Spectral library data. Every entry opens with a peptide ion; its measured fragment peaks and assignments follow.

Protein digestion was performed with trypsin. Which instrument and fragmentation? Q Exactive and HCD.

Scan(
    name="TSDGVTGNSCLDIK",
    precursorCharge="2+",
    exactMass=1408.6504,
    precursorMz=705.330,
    peak_list=[
    (159.076, 40, "int. TG"),
    (161.092, 183, "a2"),
    (171.076, 81, "b2-H2O"),
    (173.056, 23, "int. DG"),
    (175.120, 26),
    (189.087, 177, "b2"),
    (199.108, 22),
    (201.124, 47, "int. VT"),
    (202.083, 29, "int. NS"),
    (226.119, 44),
    (229.118, 22, "int. LD"),
    (243.134, 68),
    (244.093, 21),
    (244.129, 104),
    (256.094, 30),
    (258.144, 89, "int. GVT"),
    (260.088, 107, "int. SDG"),
    (260.196, 162, "y2"),
    (265.119, 31),
    (272.124, 87, "int. DGV"),
    (286.104, 134, "b3-H2O"),
    (304.114, 90, "b3"),
    (313.151, 42),
    (331.161, 94),
    (343.124, 126, "b4-H2O"),
    (355.162, 29),
    (357.213, 25, "y3-H2O"),
    (359.156, 30, "int. SDGV"),
    (361.134, 271, "b4"),
    (375.224, 116, "y3"),
    (389.148, 82),
    (396.186, 25),
    (397.170, 23),
    (414.199, 86),
    (415.189, 25),
    (424.182, 35),
    (432.209, 259, "a5"),
    (441.207, 22),
    (442.194, 115, "b5-H2O"),
    (460.207, 137, "b5"),
    (488.305, 37, "y4"),
    (507.222, 31),
    (515.283, 22),
    (533.198, 24),
    (543.243, 26, "b6-H2O"),
    (576.240, 23),
    (590.225, 38),
    (648.334, 43),
    (673.260, 28),
    (673.860, 88),
    (691.270, 201),
    (735.365, 47),
    (792.390, 98, "y7"),
    (804.351, 27),
    (849.416, 517, "y8"),
    (895.533, 124),
    (932.468, 78),
    (950.462, 1000, "y9"),
    (1049.537, 38, "y10"),
    (1106.553, 112, "y11"),
    (1108.580, 27),
    (1118.508, 32),
    (1221.580, 118, "y12"),
    (1281.706, 32)
]
)
Estimated confidence: 0.99